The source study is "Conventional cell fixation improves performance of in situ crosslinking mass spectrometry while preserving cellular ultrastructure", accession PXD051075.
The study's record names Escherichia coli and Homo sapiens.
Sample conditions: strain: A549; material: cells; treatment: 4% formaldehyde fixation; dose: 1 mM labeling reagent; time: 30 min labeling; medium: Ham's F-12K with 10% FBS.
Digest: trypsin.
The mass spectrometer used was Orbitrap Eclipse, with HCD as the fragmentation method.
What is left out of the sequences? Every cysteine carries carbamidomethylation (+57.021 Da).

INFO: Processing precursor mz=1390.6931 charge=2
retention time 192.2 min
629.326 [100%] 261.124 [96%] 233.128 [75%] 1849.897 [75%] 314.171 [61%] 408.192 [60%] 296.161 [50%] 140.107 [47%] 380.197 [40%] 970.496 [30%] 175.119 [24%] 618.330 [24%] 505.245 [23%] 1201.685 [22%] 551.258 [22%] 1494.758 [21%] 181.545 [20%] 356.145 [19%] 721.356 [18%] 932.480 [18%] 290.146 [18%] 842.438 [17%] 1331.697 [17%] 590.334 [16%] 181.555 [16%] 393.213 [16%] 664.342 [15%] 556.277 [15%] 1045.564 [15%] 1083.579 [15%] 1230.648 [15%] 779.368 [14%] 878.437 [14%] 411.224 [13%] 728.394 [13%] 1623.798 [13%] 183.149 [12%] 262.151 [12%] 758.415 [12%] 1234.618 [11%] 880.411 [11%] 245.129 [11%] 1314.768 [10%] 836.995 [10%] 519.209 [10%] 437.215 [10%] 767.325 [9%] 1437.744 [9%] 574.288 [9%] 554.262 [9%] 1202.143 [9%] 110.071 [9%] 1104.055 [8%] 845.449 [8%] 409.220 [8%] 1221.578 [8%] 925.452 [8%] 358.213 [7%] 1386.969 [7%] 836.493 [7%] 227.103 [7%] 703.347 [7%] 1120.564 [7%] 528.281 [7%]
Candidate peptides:
1. EK(prop)PYFPIPEEYTFIQNVPLEDR 0.90
Modified residues: propionylation on K2; Monoisotopic mass: 2779.3745 Da; Mass error: -1.0 ppm; Share of listed intensity explained: 67%; Backbone bonds with an ion: 16 of 21; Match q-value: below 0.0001; Taxon: Homo sapiens; Measured neutral mass: 2779.372 Da; Order not shown by the fragments: E1-K2, P6-I7, P8-E9, P18-E20
Assigned peaks:
* 175.119 = y1
* 227.103 = PE internal
* 233.128 = PY-CO internal
* 245.129 = FP internal
* 261.124 = PY internal
* 290.146 = y2
* 296.161 = b2-H2O
* 314.171 = b2
* 356.145 = PEE internal
* 358.213 = FPI internal
* 393.213 = b3-H2O
* 408.192 = PYF internal
* 411.224 = b3
* 505.245 = PYFP internal
* 519.209 = PEEY internal
* 556.277 = b4-H2O
* 574.288 = b4
* 618.330 = PYFPI internal
* 629.326 = y5
* 703.347 = b5-H2O
* 721.356 = b5
* 728.394 = y6
* 767.325 = PEEYTF internal
* 842.438 = y7
* 925.452 = y15++
* 970.496 = y8
* 1083.579 = y9
* 1104.055 = y18++
* 1230.648 = y10
* 1331.697 = y11
* 1494.758 = y12
* 1623.798 = y13
* 1849.897 = y15